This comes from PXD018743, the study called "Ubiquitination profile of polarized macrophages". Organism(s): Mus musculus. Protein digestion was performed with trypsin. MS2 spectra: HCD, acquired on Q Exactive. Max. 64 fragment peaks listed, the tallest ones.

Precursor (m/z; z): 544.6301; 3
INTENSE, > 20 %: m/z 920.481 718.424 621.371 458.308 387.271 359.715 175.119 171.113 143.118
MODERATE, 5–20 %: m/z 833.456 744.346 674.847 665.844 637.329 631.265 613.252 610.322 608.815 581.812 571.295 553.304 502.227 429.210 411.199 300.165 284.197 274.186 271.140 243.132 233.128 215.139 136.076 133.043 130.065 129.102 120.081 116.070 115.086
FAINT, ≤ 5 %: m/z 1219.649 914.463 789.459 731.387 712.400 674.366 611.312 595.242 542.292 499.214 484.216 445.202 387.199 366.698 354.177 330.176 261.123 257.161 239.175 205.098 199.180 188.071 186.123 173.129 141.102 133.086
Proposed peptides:
#1 GLIEGK(gg)SDPYALVR (0.99)
Mods: a diglycine remnant of ubiquitin on K6
Chemical formula: C72H118N20O23
Mass error: +0.4 ppm
Matched intensity: 81%
From protein: Extended synaptotagmin-1 (Esyt1, Q3U7R1)
Position in protein: 340-353
Protein's organism: Mus musculus
Observed mass: 1630.868 Da
Fragment ions:
Imm-Y: 136.076
a2: 143.118
b2: 171.113
y1: 175.119
int IE-CO: 215.139
int PY-CO: 233.128
int IE: 243.132
y2-NH3: 257.161
int PY: 261.123
y2: 274.186
b3: 284.197
int GK(gg): 300.165
int K(gg)S: 330.176
y6²⁺: 359.715
int GK(gg)S: 387.199
y3: 387.271
int EGK(gg)-H2O: 411.199
int EGK(gg): 429.210
int K(gg)SD: 445.202
y4: 458.308
int GK(gg)SD: 502.227
int IEGK(gg): 542.292
y9²⁺: 581.812
y10²⁺: 610.322
y5: 621.371
y11-H2O²⁺: 665.844
y11²⁺: 674.847
b6: 712.400
y6: 718.424
y12²⁺: 731.387
y7: 833.456
b8: 914.463
y8: 920.481
y10: 1219.649